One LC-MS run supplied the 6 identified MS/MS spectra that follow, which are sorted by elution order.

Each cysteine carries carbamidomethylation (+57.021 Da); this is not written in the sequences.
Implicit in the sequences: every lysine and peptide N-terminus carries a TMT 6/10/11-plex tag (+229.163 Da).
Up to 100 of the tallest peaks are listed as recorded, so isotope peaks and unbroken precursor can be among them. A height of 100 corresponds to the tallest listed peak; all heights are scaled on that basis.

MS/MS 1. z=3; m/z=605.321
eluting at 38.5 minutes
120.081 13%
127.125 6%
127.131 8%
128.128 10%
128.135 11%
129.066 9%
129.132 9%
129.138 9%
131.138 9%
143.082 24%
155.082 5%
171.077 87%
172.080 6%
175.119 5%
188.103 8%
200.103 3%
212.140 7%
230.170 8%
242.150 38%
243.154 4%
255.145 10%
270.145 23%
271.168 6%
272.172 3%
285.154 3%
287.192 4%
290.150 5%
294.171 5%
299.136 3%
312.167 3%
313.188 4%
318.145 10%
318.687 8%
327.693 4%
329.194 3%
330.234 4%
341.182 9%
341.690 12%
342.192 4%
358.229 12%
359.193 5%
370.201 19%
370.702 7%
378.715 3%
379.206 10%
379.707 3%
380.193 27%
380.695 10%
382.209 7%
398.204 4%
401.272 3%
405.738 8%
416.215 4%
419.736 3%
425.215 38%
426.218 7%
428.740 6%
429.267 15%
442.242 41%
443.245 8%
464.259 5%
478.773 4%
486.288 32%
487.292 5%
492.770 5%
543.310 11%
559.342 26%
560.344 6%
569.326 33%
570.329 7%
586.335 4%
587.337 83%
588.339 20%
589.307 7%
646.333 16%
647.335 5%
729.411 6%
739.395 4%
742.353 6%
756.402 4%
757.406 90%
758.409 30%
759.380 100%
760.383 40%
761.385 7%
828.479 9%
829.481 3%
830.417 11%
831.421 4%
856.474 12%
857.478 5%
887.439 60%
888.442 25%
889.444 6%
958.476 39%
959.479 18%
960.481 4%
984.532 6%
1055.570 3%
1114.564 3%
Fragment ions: 120.081 is F immonium; 127.125 is tag reporter; 127.131 is tag reporter; 128.128 is tag reporter; 128.135 is tag reporter; 129.066 is int(AG); 129.132 is tag reporter; 129.138 is tag reporter; 131.138 is tag reporter; 143.082 is int(AA); 155.082 is int(GP); 171.077 is int(P(ox)G); 172.080 is int(P(ox)G) M+1; 175.119 is y1; 200.103 is int(AAG); 230.170 is whole tag; 255.145 is y2-NH3; 270.145 is int(P(ox)GV); 285.154 is int(GVAG); 287.192 is b1; 299.136 is int(GAP(ox)G); 312.167 is y3-NH3; 318.145 is int(P(ox)GF); 329.194 is y3; 330.234 is a2; 341.182 is int(P(ox)GVA); 358.229 is b2; 380.193 is y7 2+; 380.695 is y7 2+ M+1; 398.204 is int(P(ox)GVAG); 401.272 is a3; 425.215 is y4-NH3; 426.218 is y4-NH3 M+1; 429.267 is b3; 442.242 is y4; 443.245 is y4 M+1; 486.288 is b4; 487.292 is b4 M+1; 559.342 is a5; 560.344 is a5 M+1; 569.326 is b5-H2O; 570.329 is b5-H2O M+1; 587.337 is b5; 588.339 is b5 M+1; 589.307 is y5; 646.333 is y6; 647.335 is y6 M+1; 729.411 is a7; 739.395 is b7-H2O; 742.353 is y7-NH3; 757.406 is b7; 758.409 is b7 M+1; 759.380 is y7; 760.383 is y7 M+1; 761.385 is y7 M+2; 828.479 is a8; 829.481 is a8 M+1; 830.417 is y8; 831.421 is y8 M+1; 856.474 is b8; 857.478 is b8 M+1; 887.439 is y9; 888.442 is y9 M+1; 889.444 is y9 M+2; 958.476 is y10; 959.479 is y10 M+1; 960.481 is y10 M+2; 984.532 is b10; 1055.570 is b11; 1114.564 is y12
First choice: GAAGTP(ox)GVAGAP(ox)GFP(ox)GPR
Certainty: strong
Runners-up: none in contention
Calculated monoisotopic mass: 1812.9322 Da
Stretches of unproven order: G16-P17

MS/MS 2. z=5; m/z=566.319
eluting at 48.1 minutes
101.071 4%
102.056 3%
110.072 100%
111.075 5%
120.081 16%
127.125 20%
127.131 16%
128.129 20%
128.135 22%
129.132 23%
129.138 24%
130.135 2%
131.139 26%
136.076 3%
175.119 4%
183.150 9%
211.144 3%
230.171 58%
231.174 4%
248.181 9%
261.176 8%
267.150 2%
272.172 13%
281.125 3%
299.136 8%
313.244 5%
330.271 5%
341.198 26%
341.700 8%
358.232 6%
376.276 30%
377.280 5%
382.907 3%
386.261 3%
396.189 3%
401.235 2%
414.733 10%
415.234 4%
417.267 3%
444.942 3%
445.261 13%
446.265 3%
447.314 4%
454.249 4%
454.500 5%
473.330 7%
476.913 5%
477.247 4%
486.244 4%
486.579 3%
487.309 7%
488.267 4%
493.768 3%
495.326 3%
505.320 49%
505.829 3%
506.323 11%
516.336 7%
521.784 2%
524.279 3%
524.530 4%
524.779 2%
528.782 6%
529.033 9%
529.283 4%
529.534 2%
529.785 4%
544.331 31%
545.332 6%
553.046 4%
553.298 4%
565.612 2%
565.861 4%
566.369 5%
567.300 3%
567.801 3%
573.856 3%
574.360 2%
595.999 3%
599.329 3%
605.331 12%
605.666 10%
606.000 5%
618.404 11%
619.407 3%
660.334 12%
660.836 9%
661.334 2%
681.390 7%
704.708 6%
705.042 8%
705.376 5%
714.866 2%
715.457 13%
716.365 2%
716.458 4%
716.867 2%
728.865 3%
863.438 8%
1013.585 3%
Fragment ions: 101.071 is Q immonium; 102.056 is E immonium; 110.072 is H immonium; 111.075 is H immonium M+1; 120.081 is F immonium; 127.125 is tag reporter; 127.131 is tag reporter; 128.129 is tag reporter; 128.135 is tag reporter; 129.132 is tag reporter; 129.138 is tag reporter; 130.135 is tag reporter; 131.139 is tag reporter; 183.150 is int(PL-CO); 211.144 is int(PL); 230.171 is whole tag; 231.174 is whole tag M+1; 281.125 is int(PSN-H2O); 299.136 is int(PSN); 341.198 is b5 2+; 341.700 is b5 2+ M+1; 358.232 is y4 2+; 376.276 is y1; 377.280 is y1 M+1; 396.189 is int(PSNP); 414.733 is b6 2+; 415.234 is b6 2+ M+1; 417.267 is a3; 445.261 is b3; 446.265 is b3 M+1; 486.244 is b11 3+; 486.579 is b11 3+ M+1; 487.309 is y2-H2O; 488.267 is b7 2+; 495.326 is int(HK); 505.320 is y2; 506.323 is y2 M+1; 516.336 is a4; 544.331 is b4; 545.332 is b4 M+1; 605.331 is b12 3+; 605.666 is b12 3+ M+1; 606.000 is b12 3+ M+2; 618.404 is y3; 619.407 is y3 M+1; 660.334 is b10 2+; 660.836 is b10 2+ M+1; 661.334 is b10 2+ M+2; 681.390 is b5; 704.708 is b15 3+; 705.042 is b15 3+ M+1; 705.376 is b15 3+ M+2; 715.457 is y4; 716.458 is y4 M+1; 728.865 is b11 2+; 1013.585 is y7
First choice: GGTVHFFTQDHKPSNPLEK as its M+1 isotope
Certainty: very strong
Runners-up: none in contention
Calculated monoisotopic mass: 2825.5433 Da
Stretches of unproven order: G1-T3, T8-D10, P13-N15

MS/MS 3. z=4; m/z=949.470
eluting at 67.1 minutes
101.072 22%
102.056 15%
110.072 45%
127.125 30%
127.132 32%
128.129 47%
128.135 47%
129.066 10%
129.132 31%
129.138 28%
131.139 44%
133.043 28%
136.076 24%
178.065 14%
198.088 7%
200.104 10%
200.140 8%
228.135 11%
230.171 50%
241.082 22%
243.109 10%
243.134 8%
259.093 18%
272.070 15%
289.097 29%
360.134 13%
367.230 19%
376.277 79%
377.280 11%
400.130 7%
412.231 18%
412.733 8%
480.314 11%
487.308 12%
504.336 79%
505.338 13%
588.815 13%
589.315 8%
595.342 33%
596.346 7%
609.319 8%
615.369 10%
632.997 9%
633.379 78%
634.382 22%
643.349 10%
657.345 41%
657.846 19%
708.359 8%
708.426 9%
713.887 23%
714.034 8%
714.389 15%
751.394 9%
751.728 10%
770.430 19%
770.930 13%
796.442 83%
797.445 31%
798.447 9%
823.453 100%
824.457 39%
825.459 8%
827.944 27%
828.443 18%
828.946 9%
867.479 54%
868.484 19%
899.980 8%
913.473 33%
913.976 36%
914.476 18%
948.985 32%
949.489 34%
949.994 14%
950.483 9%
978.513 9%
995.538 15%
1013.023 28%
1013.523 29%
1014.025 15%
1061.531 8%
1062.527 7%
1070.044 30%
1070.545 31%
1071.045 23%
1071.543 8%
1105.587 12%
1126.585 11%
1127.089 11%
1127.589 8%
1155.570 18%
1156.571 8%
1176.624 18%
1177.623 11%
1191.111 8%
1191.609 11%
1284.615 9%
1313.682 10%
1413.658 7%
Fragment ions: 101.072 is Q immonium; 102.056 is E immonium; 110.072 is H immonium; 127.125 is tag reporter; 127.132 is tag reporter; 128.129 is tag reporter; 128.135 is tag reporter; 129.132 is tag reporter; 129.138 is tag reporter; 131.139 is tag reporter; 133.043 is C(cam) immonium; 136.076 is Y immonium; 200.104 is int(AQ); 200.140 is int(NL-CO); 228.135 is int(NL); 230.171 is whole tag; 241.082 is int(EE-H2O); 243.109 is int(QN); 243.134 is int(LE); 259.093 is int(EE); 289.097 is int(CQ); 360.134 is int(CQA); 367.230 is b1; 376.277 is y1; 377.280 is y1 M+1; 412.231 is b5 2+; 412.733 is b5 2+ M+1; 480.314 is b2; 487.308 is y2-NH3; 504.336 is y2; 505.338 is y2 M+1; 588.815 is b9 2+; 589.315 is b9 2+ M+1; 595.342 is b3; 596.346 is b3 M+1; 609.319 is b15 3+; 615.369 is y3-H2O; 632.997 is b16 3+; 633.379 is y3; 634.382 is y3 M+1; 657.345 is b10 2+; 657.846 is b10 2+ M+1; 708.426 is b4; 713.887 is b11 2+; 714.389 is b11 2+ M+1; 751.394 is b19 3+; 751.728 is b19 3+ M+1; 770.430 is b12 2+; 770.930 is b12 2+ M+1; 796.442 is y4; 797.445 is y4 M+1; 798.447 is y4 M+2; 823.453 is b5; 824.457 is b5 M+1; 825.459 is b5 M+2; 827.944 is b13 2+; 828.443 is b13 2+ M+1; 828.946 is b13 2+ M+2; 867.479 is y5; 868.484 is y5 M+1; 913.473 is b15 2+; 913.976 is b15 2+ M+1; 914.476 is b15 2+ M+2; 978.513 is y6-NH3; 995.538 is y6; 1013.023 is b17 2+; 1013.523 is b17 2+ M+1; 1014.025 is b17 2+ M+2; 1061.531 is b18-NH3 2+; 1070.044 is b18 2+; 1070.545 is b18 2+ M+1; 1071.045 is b18 2+ M+2; 1071.543 is b18 2+ M+3; 1105.587 is b8; 1126.585 is b19 2+; 1127.089 is b19 2+ M+1; 1127.589 is b19 2+ M+2; 1155.570 is y7; 1156.571 is y7 M+1; 1176.624 is b9; 1177.623 is b9 M+1; 1191.111 is b20 2+; 1191.609 is b20 2+ M+1; 1284.615 is y8; 1313.682 is b10; 1413.658 is y9
First choice: HIDIDPANAHILDGNAQNLEEECQAYEQK as its M+1 isotope
Certainty: very strong
Runners-up: none in contention
Calculated monoisotopic mass: 3792.8419 Da
Stretches of unproven order: P6-N8, G14-N15

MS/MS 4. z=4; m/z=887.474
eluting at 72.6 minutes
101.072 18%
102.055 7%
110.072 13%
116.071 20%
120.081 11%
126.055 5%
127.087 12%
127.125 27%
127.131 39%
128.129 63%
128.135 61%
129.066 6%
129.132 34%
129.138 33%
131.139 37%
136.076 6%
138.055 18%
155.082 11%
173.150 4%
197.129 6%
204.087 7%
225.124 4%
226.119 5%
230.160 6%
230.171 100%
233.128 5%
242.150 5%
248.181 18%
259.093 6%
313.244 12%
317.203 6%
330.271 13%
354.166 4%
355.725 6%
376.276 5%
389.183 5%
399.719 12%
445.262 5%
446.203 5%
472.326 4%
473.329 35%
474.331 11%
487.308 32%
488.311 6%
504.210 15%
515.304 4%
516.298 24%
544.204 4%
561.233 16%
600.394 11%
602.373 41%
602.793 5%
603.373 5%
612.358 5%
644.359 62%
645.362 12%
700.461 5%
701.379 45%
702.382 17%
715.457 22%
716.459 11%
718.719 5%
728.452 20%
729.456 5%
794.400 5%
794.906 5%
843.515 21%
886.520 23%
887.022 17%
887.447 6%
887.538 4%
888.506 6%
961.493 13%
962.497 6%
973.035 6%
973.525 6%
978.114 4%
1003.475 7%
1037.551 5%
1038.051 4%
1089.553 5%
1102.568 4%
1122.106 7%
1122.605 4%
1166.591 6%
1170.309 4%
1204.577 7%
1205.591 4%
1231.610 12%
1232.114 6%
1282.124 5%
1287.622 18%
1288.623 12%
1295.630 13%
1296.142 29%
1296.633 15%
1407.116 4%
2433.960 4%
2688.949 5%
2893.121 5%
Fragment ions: 101.072 is Q immonium; 102.055 is E immonium; 116.071 is y1; 127.125 is tag reporter; 127.131 is tag reporter; 128.129 is tag reporter; 128.135 is tag reporter; 129.132 is tag reporter; 129.138 is tag reporter; 131.139 is tag reporter; 136.076 is Y immonium; 230.171 is whole tag; 317.203 is b1; 389.183 is int(PYQ); 445.262 is b2; 446.203 is int(QGPY); 473.329 is y2; 474.331 is y2 M+1; 504.210 is int(PYQD); 516.298 is b3; 600.394 is int(IKE); 602.373 is y3; 603.373 is y3 M+1; 644.359 is b4; 645.362 is b4 M+1; 701.379 is b5; 702.382 is b5 M+1; 715.457 is y4; 716.459 is y4 M+1; 728.452 is int(QLEK); 729.456 is int(QLEK) M+1; 843.515 is y5; 961.493 is b7; 962.497 is b7 M+1; 973.035 is b14 2+; 1037.551 is b15 2+; 1038.051 is b15 2+ M+1; 1089.553 is b8; 1122.106 is y15 2+; 1122.605 is y15 2+ M+1; 1166.591 is b17 2+; 1204.577 is b9; 1205.591 is b9 M+1; 1295.630 is b19 2+; 1296.142 is b19 2+ M+1; 1296.633 is b19 2+ M+2
First choice: SQAQGPYQDVGNIKEEEEEIQLEKP as its M+1 isotope
Certainty: very strong
Runners-up: none in contention
Calculated monoisotopic mass: 3544.8506 Da
Stretches of unproven order: P6-Y7, G11-K14

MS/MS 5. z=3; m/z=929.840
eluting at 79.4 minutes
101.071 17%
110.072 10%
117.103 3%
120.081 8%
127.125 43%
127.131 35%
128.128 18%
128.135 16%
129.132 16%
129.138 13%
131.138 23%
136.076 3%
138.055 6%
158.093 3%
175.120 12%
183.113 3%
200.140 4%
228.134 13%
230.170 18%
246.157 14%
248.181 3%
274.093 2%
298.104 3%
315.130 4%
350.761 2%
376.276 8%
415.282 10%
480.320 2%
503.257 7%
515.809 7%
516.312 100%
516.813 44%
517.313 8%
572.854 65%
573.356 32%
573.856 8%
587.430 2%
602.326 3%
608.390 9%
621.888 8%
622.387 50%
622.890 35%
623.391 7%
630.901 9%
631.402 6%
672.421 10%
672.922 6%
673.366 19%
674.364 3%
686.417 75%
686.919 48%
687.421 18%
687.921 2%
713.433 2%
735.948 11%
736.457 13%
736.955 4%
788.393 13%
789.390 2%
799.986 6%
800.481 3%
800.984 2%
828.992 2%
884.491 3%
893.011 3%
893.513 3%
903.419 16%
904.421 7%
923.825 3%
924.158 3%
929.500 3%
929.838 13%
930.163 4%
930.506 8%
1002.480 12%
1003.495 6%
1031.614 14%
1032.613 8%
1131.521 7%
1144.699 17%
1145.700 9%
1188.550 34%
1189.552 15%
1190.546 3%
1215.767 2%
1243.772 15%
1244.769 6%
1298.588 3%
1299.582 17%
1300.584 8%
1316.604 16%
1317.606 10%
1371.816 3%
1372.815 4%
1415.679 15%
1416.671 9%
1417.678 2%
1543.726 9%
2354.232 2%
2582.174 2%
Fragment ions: 101.071 is Q immonium; 127.125 is tag reporter; 127.131 is tag reporter; 128.128 is tag reporter; 128.135 is tag reporter; 129.132 is tag reporter; 129.138 is tag reporter; 131.138 is tag reporter; 158.093 is y1-NH3; 175.120 is y1; 200.140 is int(VQ-CO); 228.134 is int(VQ); 230.170 is whole tag; 246.157 is y2; 315.130 is int(QGE); 350.761 is b2 2+; 415.282 is b3 2+; 503.257 is y4; 516.312 is b5 2+; 516.813 is b5 2+ M+1; 517.313 is b5 2+ M+2; 572.854 is b6 2+; 573.356 is b6 2+ M+1; 573.856 is b6 2+ M+2; 587.430 is b1; 602.326 is y5; 622.387 is b7 2+; 622.890 is b7 2+ M+1; 623.391 is b7 2+ M+2; 673.366 is y6; 674.364 is y6 M+1; 686.417 is b8 2+; 686.919 is b8 2+ M+1; 687.421 is b8 2+ M+2; 687.921 is b8 2+ M+3; 735.948 is b9 2+; 736.457 is b9 2+ M+1; 736.955 is b9 2+ M+2; 788.393 is y7; 789.390 is y7 M+1; 799.986 is b10 2+; 800.481 is b10 2+ M+1; 800.984 is b10 2+ M+2; 884.491 is b12-NH3 2+; 893.011 is b12 2+; 893.513 is b12 2+ M+1; 903.419 is y8; 904.421 is y8 M+1; 923.825 is precursor-NH3 3+; 924.158 is precursor-NH3 3+ M+1; 929.500 is precursor 3+; 929.838 is precursor 3+ M+1; 1002.480 is y9; 1031.614 is b5; 1032.613 is b5 M+1; 1131.521 is y10; 1144.699 is b6; 1145.700 is b6 M+1; 1188.550 is y11; 1189.552 is y11 M+1; 1190.546 is y11 M+2; 1215.767 is a7; 1243.772 is b7; 1244.769 is b7 M+1; 1298.588 is y12-H2O; 1299.582 is y12-NH3; 1300.584 is y12-NH3 M+1; 1316.604 is y12; 1317.606 is y12 M+1; 1371.816 is b8; 1372.815 is b8 M+1; 1415.679 is y13; 1416.671 is y13 M+1; 1417.678 is y13 M+2; 1543.726 is y14
First choice: KLESDLVQVQGEVDDAVQEAR as its M+1 isotope
Certainty: very strong
Runners-up: none in contention
Calculated monoisotopic mass: 2785.4863 Da
Stretches of unproven order: S4-D5, Q18-E19

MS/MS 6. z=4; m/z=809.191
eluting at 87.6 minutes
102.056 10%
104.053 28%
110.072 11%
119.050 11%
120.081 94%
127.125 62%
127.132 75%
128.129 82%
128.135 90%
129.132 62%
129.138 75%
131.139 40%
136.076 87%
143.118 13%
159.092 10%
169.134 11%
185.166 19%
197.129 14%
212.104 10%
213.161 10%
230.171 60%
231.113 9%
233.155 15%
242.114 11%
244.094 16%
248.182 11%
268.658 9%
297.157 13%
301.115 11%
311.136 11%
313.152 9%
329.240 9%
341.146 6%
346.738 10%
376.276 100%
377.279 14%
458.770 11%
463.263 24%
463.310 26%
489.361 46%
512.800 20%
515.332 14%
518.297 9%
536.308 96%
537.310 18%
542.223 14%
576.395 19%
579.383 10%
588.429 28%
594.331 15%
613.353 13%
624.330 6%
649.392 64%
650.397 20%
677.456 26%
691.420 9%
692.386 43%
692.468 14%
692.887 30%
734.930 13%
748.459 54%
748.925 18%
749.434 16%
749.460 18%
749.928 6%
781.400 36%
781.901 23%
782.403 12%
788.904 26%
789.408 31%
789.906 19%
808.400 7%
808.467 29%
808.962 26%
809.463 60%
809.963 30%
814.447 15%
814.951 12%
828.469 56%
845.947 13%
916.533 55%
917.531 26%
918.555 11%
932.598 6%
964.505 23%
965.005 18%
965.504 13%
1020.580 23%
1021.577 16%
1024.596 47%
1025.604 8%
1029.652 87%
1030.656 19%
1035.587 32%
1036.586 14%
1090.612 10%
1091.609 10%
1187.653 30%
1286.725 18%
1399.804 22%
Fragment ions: 102.056 is E immonium; 104.053 is M immonium; 120.081 is F immonium; 127.125 is tag reporter; 127.132 is tag reporter; 128.129 is tag reporter; 128.135 is tag reporter; 129.132 is tag reporter; 129.138 is tag reporter; 131.139 is tag reporter; 230.171 is whole tag; 244.094 is int(AGD); 297.157 is int(QPA); 301.115 is int(NEG); 341.146 is int(PAGD); 376.276 is y1; 377.279 is y1 M+1; 458.770 is y7 2+; 463.310 is y2; 576.395 is y3; 613.353 is b9 2+; 691.420 is y4; 692.386 is b11 2+; 692.887 is b11 2+ M+1; 748.925 is b12 2+; 814.447 is b13 2+; 814.951 is b13 2+ M+1; 916.533 is y7; 917.531 is y7 M+1; 964.505 is b16 2+; 965.005 is b16 2+ M+1; 965.504 is b16 2+ M+2; 1286.725 is y10-H2O
First choice: NRPEALMLATGLMNEGFLQPAGDLSK as its M+2 isotope
Certainty: very strong
Runners-up: none in contention
Calculated monoisotopic mass: 3230.7197 Da
Stretches of unproven order: N1-A9, T10-G11, N14-G16, F17-Q19, P20-G22

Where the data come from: Sample origin: Oreochromis niloticus niloticus. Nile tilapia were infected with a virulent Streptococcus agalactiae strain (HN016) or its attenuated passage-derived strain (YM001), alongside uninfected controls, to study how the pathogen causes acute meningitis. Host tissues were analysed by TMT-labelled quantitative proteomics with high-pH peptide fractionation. Experimental condition: fraction: 5. enzyme=trypsin. Instrument: Q Exactive, HCD.